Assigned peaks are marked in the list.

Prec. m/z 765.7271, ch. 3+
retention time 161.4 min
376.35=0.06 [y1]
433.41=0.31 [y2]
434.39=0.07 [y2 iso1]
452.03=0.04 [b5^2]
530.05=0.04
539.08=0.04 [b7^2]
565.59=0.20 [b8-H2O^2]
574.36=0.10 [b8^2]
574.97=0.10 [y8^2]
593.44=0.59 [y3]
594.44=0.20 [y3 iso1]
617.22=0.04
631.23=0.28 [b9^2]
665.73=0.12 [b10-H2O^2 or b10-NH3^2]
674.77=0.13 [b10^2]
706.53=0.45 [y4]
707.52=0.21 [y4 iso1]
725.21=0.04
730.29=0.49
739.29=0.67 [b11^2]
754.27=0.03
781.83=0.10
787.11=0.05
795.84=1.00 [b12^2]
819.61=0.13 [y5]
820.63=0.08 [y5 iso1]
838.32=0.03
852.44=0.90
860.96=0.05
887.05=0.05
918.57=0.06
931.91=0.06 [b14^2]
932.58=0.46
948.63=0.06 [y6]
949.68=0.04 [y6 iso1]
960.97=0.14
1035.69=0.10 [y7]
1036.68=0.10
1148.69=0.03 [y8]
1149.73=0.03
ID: (tmt)-NC(cam)NHFSSALSEILC(cam)GK(tmt) - 99%
Formula: C92[13C]8H161N25[15N]2O30S2; Monoisotopic mass: 2294.1553 Da; Error: +1.8 ppm; Intensity explained: 66%; Bond coverage: 10 of 15; Species: Homo sapiens

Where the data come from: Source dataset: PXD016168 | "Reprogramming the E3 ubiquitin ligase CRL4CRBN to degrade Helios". The origin of the sample is Homo sapiens. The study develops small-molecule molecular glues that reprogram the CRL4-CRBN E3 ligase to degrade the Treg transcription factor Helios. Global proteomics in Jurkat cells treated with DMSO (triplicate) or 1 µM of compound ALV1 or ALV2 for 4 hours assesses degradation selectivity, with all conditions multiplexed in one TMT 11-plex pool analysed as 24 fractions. Sample details: run type: fraction series; strain: Jurkat; material: cells; health: T-cell acute lymphoblastic leukemia cell line; time: 4 hours; tmt channels: vehicle (DMSO) x3, ALV1 1 µM, ALV2 1 µM; fraction: 12. Digestion enzyme: trypsin. For these measurements the instrument was Orbitrap Fusion Lumos and fragmentation was done by CID. Low-resolution MS/MS; allow 0.5 m/z on fragment masses.